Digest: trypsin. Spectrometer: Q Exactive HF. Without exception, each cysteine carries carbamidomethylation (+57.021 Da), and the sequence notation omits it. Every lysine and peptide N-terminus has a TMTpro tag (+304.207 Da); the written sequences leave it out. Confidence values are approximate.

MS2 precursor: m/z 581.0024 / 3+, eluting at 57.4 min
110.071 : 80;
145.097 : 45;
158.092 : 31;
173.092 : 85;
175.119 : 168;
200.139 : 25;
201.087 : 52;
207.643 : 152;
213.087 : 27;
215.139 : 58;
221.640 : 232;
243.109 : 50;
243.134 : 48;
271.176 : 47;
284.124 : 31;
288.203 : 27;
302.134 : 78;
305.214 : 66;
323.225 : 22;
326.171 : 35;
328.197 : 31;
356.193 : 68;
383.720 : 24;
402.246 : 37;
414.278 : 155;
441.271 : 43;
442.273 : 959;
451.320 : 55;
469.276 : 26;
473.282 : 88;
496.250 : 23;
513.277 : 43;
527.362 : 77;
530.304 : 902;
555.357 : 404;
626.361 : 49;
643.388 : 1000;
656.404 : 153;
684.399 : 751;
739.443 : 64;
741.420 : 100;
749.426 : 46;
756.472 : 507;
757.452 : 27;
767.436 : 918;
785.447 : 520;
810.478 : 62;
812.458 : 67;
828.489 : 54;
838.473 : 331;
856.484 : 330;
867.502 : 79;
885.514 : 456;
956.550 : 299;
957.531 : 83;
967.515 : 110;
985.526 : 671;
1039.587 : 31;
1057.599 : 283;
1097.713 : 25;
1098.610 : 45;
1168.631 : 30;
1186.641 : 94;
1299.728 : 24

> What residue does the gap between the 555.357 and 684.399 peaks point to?
The gap is 129.042, which matches glutamate (E), residue mass 129.043.

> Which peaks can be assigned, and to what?
y1+ +R	175.119
y2+ +I	288.203
y3+ +N	402.246
y4+ +A	473.282
y5+ +G	530.304
y6+ +L	643.388
y7+ +I	756.472
y8+ +E	885.514
y9+ +A	956.550
y10+ +T	1057.599
y11+ +E	1186.641
y12+ +L	1299.728
b1+ +H	442.273
b1++	221.640
b2+ +L	555.357
b3+ +E	684.399
b4+ +T	785.447
b5+ +A	856.484
b6+ +E	985.526
b7+ +I	1098.610
y1-NH3+	158.092
y2-NH3+	271.176
y5-NH3+	513.277
y6-NH3+	626.361
y7-NH3+	739.443
y8-H2O+	867.502
y10-H2O+	1039.587
y11-H2O+	1168.631
b4-H2O+	767.436
b5-H2O+	838.473
b6-H2O+	967.515
a1+	414.278
a2+	527.362
a3+	656.404
a4+	757.452
a5+	828.489
a6+	957.531
int(TA-CO)	145.097
int(TA)	173.092
int(AE)	201.087
int(LE-CO)	215.139
int(GAN)	243.109
int(LE)	243.134
int(ETA-H2O)	284.124
int(ETA)	302.134
int(LGAN)	356.193
Imm-H	110.071
cleaved tag	305.214

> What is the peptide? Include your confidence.
HLETAEILGANIR (0.99)

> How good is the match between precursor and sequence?
-0.1 ppm, based on a calculated m/z of 581.0024.

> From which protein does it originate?
Hydroxyacid-oxoacid transhydrogenase, mitochondrial (Adhfe1, Q4QQW3), residues 380 to 392.

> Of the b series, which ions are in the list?
b1, b2, b3, b4, b5, b6 and b7.